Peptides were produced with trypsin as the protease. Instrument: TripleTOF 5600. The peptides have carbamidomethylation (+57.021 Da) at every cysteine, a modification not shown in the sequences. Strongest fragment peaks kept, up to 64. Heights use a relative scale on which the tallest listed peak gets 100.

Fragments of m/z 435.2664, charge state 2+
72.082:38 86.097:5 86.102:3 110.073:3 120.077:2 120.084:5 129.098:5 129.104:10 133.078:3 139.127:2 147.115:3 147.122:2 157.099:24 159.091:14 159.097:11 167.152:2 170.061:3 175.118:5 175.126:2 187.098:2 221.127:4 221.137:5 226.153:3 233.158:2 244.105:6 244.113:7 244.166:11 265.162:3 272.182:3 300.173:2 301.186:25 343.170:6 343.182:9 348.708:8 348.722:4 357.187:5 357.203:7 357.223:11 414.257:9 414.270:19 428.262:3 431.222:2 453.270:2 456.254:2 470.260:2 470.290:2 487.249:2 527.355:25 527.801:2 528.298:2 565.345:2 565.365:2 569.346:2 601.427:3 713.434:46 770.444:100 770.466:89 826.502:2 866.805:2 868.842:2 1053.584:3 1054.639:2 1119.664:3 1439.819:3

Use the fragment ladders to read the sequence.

For precursor m/z 435.2664 and charge 2+: neutral mass 868.518 Da.

Series: y; read from: C-terminus; start: water plus a proton (19.018):
y1 147.115: +128.097 = K
y2 244.166: +97.051 = P
y3 301.186: +57.020 = G
y4 414.270: +113.084 = L/I
y5 527.355: +113.085 = L/I
y6 713.434: +186.079 = W
y7 770.466: +57.032 = G
Whole peptide (MH+) minus the last y ion: 99.06 = V

b ladder (N-terminus first), start = proton (1.007):
b 157.099: +156.092 = a gap, perhaps R, or G + V
b 343.182: +186.083 = W
b 456.254: +113.072 = L/I
b 569.346: +113.092 = L/I
Mass difference, last b ion to MH+ minus H2O: 282.17 = a stretch that the mass alone does not identify

The peptide comes out as VGWIIGPK, calculated mass 868.517 Da. The ladders do not distinguish L from I.

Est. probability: 0.99
Identified fragments:
| m/z | ion |
|---|---|
| 147.12 | y1 |
| 244.17 | y2 |
| 301.19 | y3 |
| 414.27 | y4 |
| 527.36 | y5 |
| 713.43 | y6 |
| 357.22 | y6^2+ |
| 770.47 | y7 |
| 157.10 | b2 |
| 343.18 | b3 |
| 456.25 | b4 |
| 569.35 | b5 |
| 348.71 | y6-NH3^2+ |
| 129.10 | a2 |
| 300.17 | WI internal |
| 72.08 | Imm-V |
| 86.10 | Imm-L/I |
| 159.09 | Imm-W |